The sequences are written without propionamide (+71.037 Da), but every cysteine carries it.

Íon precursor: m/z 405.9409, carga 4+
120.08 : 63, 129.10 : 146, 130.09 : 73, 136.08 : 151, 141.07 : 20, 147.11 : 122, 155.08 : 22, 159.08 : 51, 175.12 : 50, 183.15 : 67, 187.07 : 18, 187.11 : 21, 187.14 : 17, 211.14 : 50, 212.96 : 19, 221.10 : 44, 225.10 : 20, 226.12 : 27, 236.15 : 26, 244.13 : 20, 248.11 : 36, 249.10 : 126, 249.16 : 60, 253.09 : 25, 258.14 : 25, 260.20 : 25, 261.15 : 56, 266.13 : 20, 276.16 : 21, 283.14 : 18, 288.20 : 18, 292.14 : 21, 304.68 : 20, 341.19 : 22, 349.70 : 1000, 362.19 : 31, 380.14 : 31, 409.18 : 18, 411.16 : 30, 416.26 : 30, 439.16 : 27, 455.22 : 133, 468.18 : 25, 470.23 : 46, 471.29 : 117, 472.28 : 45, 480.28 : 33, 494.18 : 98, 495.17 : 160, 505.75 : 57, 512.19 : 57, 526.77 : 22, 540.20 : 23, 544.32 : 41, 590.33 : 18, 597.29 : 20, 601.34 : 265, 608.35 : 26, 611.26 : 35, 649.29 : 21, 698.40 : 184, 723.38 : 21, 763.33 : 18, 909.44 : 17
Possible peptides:
* QHMDVTGEDHPLNK - 0.99
PTMs: none | Formula: C67H105N21O24S | Calculated monoisotopic mass: 1619.7362 Da | Matched intensity: 35% | Bonds covered: 9 of 13 | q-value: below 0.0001
Peaks accounted for:
120.08 : 63 <?>, 129.10 : 146 <y_1-H2O>, 130.09 : 73 <y_1-NH3>, 136.08 : 151 <?>, 141.07 : 20 <?>, 147.11 : 122 <y_1>, 155.08 : 22 <?>, 159.08 : 51 <?>, 175.12 : 50 <?>, 183.15 : 67 <?>, 187.07 : 18 <?>, 187.11 : 21 <?>, 187.14 : 17 <?>, 211.14 : 50 <?>, 212.96 : 19 <?>, 221.10 : 44 <?>, 225.10 : 20 <?>, 226.12 : 27 <?>, 236.15 : 26 <y_4²⁺>, 244.13 : 20 <y_2-NH3>, 248.11 : 36 <b_2-H2O>, 249.10 : 126 <b_2-NH3>, 249.16 : 60 <?>, 253.09 : 25 <?>, 258.14 : 25 <internal VTG>, 260.20 : 25 <?>, 261.15 : 56 <y_2>, 266.13 : 20 <b_2>, 276.16 : 21 <?>, 283.14 : 18 <?>, 288.20 : 18 <?>, 292.14 : 21 <?>, 304.68 : 20 <y_5²⁺>, 341.19 : 22 <?>, 349.70 : 1000 <?>, 362.19 : 31 <y_6²⁺>, 380.14 : 31 <b_3-NH3>, 409.18 : 18 <?>, 411.16 : 30 <?>, 416.26 : 30 <?>, 439.16 : 27 <internal GEDH>, 455.22 : 133 <y_8²⁺>, 468.18 : 25 <?>, 470.23 : 46 <?>, 471.29 : 117 <y_4>, 472.28 : 45 <?>, 480.28 : 33 <?>, 494.18 : 98 <b_4-H2O>, 495.17 : 160 <b_4-NH3>, 505.75 : 57 <y_9²⁺>, 512.19 : 57 <b_4>, 526.77 : 22 <?>, 540.20 : 23 <?>, 544.32 : 41 <?>, 590.33 : 18 <?>, 597.29 : 20 <?>, 601.34 : 265 <?>, 608.35 : 26 <y_5>, 611.26 : 35 <b_5>, 649.29 : 21 <?>, 698.40 : 184 <?>, 723.38 : 21 <y_6>, 763.33 : 18 <?>, 909.44 : 17 <y_8>
Probable co-eluting peptide: LPGQQLR (2+), giving y_1 175.12, b_2 211.14, y_2 288.20, y_3 416.26, y_4 544.32, y_5 601.34, y_6 698.40

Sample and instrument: Sample origin: Bos taurus. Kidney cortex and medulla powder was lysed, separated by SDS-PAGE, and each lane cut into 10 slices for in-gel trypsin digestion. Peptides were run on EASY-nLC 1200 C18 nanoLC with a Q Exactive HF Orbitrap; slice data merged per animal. Sample conditions: strain: German Holstein; material: kidney cortex and medulla; medium: total mixed ration, 15% crude protein. Digestion was done with trypsin. Acquisition was done on Q Exactive HF.